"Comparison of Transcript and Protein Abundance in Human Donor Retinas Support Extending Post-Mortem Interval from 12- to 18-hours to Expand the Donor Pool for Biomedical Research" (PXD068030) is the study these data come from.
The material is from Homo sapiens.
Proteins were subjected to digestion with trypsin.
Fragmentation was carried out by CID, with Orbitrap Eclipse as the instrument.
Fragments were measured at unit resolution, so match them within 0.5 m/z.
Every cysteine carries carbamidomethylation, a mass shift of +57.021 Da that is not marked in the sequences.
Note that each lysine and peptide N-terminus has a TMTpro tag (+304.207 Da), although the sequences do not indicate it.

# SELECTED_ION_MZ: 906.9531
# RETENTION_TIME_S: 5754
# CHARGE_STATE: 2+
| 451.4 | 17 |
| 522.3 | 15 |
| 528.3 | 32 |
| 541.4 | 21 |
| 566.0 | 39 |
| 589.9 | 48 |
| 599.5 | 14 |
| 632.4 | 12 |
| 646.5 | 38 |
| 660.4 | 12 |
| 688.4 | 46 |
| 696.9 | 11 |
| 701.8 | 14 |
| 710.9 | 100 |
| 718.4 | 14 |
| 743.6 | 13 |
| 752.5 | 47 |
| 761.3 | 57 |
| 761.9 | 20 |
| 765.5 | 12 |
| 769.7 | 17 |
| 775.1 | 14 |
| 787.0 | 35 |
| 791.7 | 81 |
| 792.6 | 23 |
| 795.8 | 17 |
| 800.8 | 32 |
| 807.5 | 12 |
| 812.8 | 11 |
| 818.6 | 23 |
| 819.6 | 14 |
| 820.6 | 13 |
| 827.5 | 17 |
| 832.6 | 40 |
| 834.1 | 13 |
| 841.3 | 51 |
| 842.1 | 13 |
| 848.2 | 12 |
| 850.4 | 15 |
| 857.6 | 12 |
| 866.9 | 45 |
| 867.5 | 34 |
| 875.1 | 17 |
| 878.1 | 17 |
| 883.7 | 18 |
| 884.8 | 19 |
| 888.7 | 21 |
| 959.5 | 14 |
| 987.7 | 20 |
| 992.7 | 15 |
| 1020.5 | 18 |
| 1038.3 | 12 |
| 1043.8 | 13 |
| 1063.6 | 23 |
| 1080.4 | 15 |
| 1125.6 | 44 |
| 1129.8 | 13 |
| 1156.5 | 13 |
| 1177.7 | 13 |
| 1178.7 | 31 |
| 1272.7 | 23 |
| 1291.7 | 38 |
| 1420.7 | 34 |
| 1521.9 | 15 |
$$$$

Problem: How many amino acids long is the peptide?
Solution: 12 residues long.

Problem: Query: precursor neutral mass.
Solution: Neutral mass: 1811.892 Da; formula: (m/z − 1.00728) × 2.

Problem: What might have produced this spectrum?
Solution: VHFPFMDIETCI (0.99)

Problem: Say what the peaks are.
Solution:
y(4) 522.3
y(9) 1125.6
y(10) 1272.7
b(2) 541.4
b(3) 688.4
b(6) 1063.6
b(7) 1178.7
b(7)^2 589.9
b(8) 1291.7
b(8)^2 646.5
b(9) 1420.7
b(9)^2 710.9
b(10) 1521.9
a(3) 660.4

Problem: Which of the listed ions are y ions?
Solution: y4, y9 and y10.

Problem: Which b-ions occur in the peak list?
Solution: b2, b3, b6, b7, b8, b9 and b10.

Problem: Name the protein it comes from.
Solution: Isoform 3 of Excitatory amino acid transporter 2 (SLC1A2, P43004-3), residues 552 to 563.